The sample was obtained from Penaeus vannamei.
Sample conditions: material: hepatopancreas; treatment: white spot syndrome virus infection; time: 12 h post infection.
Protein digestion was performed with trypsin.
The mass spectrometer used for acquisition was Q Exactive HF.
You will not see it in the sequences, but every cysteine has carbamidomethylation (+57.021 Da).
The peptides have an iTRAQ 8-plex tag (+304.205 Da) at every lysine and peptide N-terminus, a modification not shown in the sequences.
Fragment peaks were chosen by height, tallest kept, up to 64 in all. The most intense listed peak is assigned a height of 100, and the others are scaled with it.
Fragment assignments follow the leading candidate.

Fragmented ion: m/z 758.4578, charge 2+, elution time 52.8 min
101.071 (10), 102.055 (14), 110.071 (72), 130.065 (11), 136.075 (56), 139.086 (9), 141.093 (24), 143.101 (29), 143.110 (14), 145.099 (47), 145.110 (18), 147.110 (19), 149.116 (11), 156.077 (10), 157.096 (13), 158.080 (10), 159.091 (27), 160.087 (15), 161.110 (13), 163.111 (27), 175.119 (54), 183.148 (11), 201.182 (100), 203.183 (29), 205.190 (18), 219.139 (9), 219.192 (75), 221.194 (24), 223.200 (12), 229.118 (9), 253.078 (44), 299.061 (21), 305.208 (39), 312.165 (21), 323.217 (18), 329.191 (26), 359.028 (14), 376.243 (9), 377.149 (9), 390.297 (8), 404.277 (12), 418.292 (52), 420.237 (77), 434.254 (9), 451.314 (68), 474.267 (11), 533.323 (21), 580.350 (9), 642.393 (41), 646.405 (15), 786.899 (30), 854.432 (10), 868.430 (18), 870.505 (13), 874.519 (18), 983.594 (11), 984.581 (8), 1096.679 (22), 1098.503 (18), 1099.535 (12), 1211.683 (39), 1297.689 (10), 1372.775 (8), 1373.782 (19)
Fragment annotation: [(175.119, "y1 +R"), (329.191, "y3 +PG"), (642.393, "y6 +VTL"), (870.505, "y8 +LD"), (983.594, "y9 +L"), (1096.679, "y10 +L"), (420.237, "b1 +D"), (533.323, "b2 +L"), (646.405, "b3 +L"), (874.519, "b5 +LD"), (312.165, "y3-NH3")]
Potential peptides: {"DLLLDVTLPGR": "99%"}
Chemical formula: C61[13C]7H118N17[15N]O20; Calculated mass: 1514.8975 Da; Cleavages seen: 6 of 10; Observed mass: 1514.901 Da